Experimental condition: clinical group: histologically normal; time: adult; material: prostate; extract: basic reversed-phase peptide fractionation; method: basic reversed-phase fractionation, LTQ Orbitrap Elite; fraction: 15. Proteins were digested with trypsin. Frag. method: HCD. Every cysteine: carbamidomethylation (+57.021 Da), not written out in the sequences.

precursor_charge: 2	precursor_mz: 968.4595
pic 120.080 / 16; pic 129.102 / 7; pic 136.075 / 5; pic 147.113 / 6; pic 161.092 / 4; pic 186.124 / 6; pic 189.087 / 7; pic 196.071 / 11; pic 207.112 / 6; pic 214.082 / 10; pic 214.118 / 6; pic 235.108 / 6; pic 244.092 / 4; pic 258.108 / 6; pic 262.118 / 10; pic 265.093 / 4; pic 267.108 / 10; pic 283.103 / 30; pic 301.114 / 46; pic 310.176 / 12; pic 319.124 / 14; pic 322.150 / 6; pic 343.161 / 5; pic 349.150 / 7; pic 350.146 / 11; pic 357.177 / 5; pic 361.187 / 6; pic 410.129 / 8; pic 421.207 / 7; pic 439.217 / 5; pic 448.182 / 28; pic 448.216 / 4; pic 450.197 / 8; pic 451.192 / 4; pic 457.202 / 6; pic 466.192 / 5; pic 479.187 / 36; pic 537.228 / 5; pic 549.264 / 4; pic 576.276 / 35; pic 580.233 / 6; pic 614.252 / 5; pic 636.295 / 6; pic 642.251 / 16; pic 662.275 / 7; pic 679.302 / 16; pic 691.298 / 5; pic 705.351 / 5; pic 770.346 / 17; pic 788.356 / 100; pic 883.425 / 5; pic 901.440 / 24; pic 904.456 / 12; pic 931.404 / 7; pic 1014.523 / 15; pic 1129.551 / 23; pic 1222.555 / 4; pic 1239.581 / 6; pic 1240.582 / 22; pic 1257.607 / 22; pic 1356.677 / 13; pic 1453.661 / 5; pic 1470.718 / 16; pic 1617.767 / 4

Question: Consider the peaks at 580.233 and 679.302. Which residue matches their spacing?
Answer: The gap comes to 99.069. The residue that fits is valine (V), residue mass 99.068.

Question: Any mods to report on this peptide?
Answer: Yes. Reportable: carbamylation on the N-terminus.

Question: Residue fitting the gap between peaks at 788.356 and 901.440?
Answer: That is a gap of 113.084, so it matches leucine or isoleucine (L/I) (residue mass 113.084).

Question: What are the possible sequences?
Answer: [+43.0058]-STSFNVQDLLPDHEYK
Reliability: 0.99

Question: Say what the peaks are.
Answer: 788.356 y_6 | 301.114 b_3-H2O | 479.187 internal PDHE | 576.276 y_4 | 448.182 b_4-H2O | 901.440 y_7 | 1129.551 y_9 | 1240.582 y_10-NH3 | 1257.607 y_10 | 770.346 y_6-H2O | 1470.718 y_12 | 679.302 b_6 | 642.251 internal PDHEY | 120.080 imm F | 1014.523 y_8 | 319.124 b_3 | 1356.677 y_11 | 310.176 y_2 | 350.146 internal PDH | 262.118 internal FN | 214.082 b_2-H2O | 267.108 internal HE | 450.197 internal TSFN | 662.275 b_6-NH3 | 421.207 y_3-H2O | 349.150 internal SFN | 129.102 y_1-H2O | 189.087 internal TS | 186.124 internal NV-CO | 580.233 b_5 | 214.118 internal NV | 235.108 internal SF | 457.202 internal NVQD | 207.112 internal SF-CO | 147.113 y_1 | 361.187 internal FNV | 343.161 internal VQD | 466.192 b_4 | 883.425 y_7-H2O | 691.298 y_5 | 357.177 internal QDL | 136.075 imm Y | 439.217 y_3 | 161.092 internal TS-CO | 448.216 internal SFNV | 244.092 internal QD

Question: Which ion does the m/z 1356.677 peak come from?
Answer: The signal at m/z 1356.677 corresponds to y_11, namely the last 11 residues (VQDLLPDHEYK), charge 1+.